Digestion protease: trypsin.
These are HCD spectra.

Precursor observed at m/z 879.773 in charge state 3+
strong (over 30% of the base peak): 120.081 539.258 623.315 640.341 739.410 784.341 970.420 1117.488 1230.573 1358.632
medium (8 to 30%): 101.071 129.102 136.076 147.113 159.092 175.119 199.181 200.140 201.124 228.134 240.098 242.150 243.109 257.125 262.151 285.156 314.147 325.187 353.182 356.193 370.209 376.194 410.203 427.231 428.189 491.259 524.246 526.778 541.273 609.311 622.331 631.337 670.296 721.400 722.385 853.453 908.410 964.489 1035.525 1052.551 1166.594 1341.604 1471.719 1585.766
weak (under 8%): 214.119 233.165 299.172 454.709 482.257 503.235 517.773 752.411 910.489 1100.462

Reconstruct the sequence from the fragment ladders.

With a charge of 3+, the precursor at m/z 879.773 amounts to 2636.297 Da as a neutral molecule.

y series, read from the C-terminus, starting from water plus a proton (19.018):
y1 175.119: +156.101 = R
y2 262.151: +87.032 = S
y3 376.194: +114.043 = N
y4 539.258: +163.064 = Y
y5 670.296: +131.038 = M
y6 784.341: +114.045 = N
y7 970.420: +186.079 = W
y8 1117.488: +147.068 = F
y9 1230.573: +113.085 = L/I
y10 1358.632: +128.059 = Q
y11 1471.719: +113.087 = L/I
y12 1585.766: +114.047 = N
Last y ion to whole peptide (MH+): 1051.54 = a stretch of undetermined residues

b series read N-terminus first; origin at a proton (1.007):
b2 257.125: +256.118 = a mass that would fit Q + Q
b3 370.209: +113.084 = L/I
b4 427.231: +57.022 = G
b5 541.273: +114.042 = N
b6 640.341: +99.068 = V
b7 739.410: +99.069 = V
b8 853.453: +114.043 = N
b10 1052.551: +199.098 = possibly A + Q (order not shown)
b11 1166.594: +114.043 = N

Putting the steps together: [gap 256.118]LGNVVN[gap 199.098]NLQLFWNMYNSR. This is not a full sequence. Read L as L or I.

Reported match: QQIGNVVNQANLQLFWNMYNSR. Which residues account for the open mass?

Gap 256.118 -> QQ (256.117)
Gap 199.098 -> QA (199.096)
Its calculated mass is 2636.292 Da, and the precursor gives 2636.297.

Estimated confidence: very high
Peak assignments:
- 101.07: a1
- 120.08: immonium F
- 136.08: immonium Y
- 159.09: immonium W
- 175.12: y1
- 200.14: internal NL-CO
- 214.12: internal NV
- 228.13: internal NL
- 240.10: b2-NH3
- 242.15: internal QI
- 243.11: internal NQ
- 257.13: b2
- 262.15: y2
- 285.16: internal IGN
- 299.17: internal QIG
- 314.15: internal NQA
- 353.18: b3-NH3
- 356.19: internal NLQ
- 370.21: b3
- 376.19: y3
- 410.20: b4-NH3
- 427.23: b4
- 428.19: internal NQAN
- 524.25: b5-NH3
- 539.26: y4
- 541.27: b5
- 622.33: b6-H2O
- 623.32: b6-NH3
- 640.34: b6
- 670.30: y5
- 721.40: b7-H2O
- 722.39: b7-NH3
- 739.41: b7
- 784.34: y6
- 853.45: b8
- 964.49: b9-NH3
- 970.42: y7
- 1035.53: b10-NH3
- 1052.55: b10
- 1100.46: y8-NH3
- 1117.49: y8
- 1166.59: b11
- 1230.57: y9
- 1341.60: y10-NH3
- 1358.63: y10
- 1471.72: y11
- 1585.77: y12